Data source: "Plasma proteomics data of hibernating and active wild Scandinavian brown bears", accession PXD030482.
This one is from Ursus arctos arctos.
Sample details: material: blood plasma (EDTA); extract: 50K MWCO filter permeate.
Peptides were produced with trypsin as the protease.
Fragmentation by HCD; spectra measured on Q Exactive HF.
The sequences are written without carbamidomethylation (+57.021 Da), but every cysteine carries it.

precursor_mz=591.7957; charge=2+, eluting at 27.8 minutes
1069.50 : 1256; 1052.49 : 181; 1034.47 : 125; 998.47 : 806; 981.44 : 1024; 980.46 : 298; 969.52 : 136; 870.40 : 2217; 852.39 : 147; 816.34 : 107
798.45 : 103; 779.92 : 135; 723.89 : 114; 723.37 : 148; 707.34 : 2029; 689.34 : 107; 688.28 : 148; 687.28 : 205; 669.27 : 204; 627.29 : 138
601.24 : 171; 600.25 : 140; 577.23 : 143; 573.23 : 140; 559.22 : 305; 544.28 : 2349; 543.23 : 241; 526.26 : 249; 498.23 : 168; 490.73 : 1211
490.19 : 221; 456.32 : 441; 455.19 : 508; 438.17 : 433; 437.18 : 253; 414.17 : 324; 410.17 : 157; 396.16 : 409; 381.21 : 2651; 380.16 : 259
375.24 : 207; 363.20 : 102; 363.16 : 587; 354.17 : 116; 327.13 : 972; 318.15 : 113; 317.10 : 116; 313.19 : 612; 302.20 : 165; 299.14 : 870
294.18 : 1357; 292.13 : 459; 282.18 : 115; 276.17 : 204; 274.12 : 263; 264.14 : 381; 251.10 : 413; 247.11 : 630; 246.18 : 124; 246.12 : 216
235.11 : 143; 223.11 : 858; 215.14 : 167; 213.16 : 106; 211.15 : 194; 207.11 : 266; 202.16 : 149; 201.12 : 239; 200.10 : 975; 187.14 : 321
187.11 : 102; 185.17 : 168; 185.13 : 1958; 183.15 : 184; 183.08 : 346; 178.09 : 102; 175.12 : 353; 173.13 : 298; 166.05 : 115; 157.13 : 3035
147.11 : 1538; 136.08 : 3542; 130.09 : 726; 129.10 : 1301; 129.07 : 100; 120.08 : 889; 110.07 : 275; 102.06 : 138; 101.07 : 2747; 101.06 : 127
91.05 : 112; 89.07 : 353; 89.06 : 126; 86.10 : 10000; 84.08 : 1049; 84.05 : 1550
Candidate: IAQYYYSFK (confident, 99%)
Modified residues: none; Formula: C59H79N11O15; Calculated mass: 1181.5757 Da; Explained intensity: 83%; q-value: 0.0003; Observed mass: 1181.577 Da
Fragment matches: 147.11 is y1; 294.18 is y2; 381.21 is y3; 544.28 is y4; 707.34 is y5; 354.17 is y5^2; 870.40 is y6; 998.47 is y7; 1069.50 is y8; 185.13 is b2; 313.19 is b3; 129.10 is y1-H2O; 130.09 is y1-NH3; 276.17 is y2-H2O; 363.20 is y3-H2O; 526.26 is y4-H2O; 852.39 is y6-H2O; 980.46 is y7-H2O; 981.44 is y7-NH3; 490.73 is y7-H2O^2; 157.13 is a2; 200.10 is internal AQ; 207.11 is internal SF-CO; 223.11 is internal YS-CO; 235.11 is internal SF; 251.10 is internal YS; 264.14 is internal QY-CO; 292.13 is internal QY; 299.14 is internal YY-CO; 327.13 is internal YY; 363.16 is internal AQY; 396.16 is internal YYS-H2O; 414.17 is internal YYS; 455.19 is internal QYY; 84.05 is imm. Q-NH3; 84.08 is imm. K-NH3; 86.10 is imm. L/I; 101.07 is imm. Q; 120.08 is imm. F; 136.08 is imm. Y